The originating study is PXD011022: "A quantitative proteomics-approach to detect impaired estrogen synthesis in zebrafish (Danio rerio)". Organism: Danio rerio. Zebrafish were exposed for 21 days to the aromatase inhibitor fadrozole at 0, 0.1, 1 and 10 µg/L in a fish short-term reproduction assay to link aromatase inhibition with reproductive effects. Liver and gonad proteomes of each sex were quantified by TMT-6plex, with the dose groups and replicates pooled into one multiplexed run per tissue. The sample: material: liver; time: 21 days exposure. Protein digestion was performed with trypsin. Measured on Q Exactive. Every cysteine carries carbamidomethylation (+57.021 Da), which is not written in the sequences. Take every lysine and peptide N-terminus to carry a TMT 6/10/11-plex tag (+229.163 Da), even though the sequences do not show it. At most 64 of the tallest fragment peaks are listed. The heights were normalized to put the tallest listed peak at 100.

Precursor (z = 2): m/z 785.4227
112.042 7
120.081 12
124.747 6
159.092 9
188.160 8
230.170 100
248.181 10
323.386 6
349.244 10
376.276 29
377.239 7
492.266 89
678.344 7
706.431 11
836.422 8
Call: FDWWGSSVK
How sure: confident, 99%
Monoisotopic mass: 1568.8393 Da; Cleavages seen: 5 of 8; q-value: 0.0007; Protein match: Elastase 3 like isoform X1 (ela3l, A0A8M9QDY3); Position in protein: 189-197; Organism: Danio rerio
Annotated peaks:
230.170  cleaved tag
492.266  b2
376.276  y1
120.081  imm. F
706.431  y5
349.244  a1
159.092  imm. W
678.344  b3
377.239  b1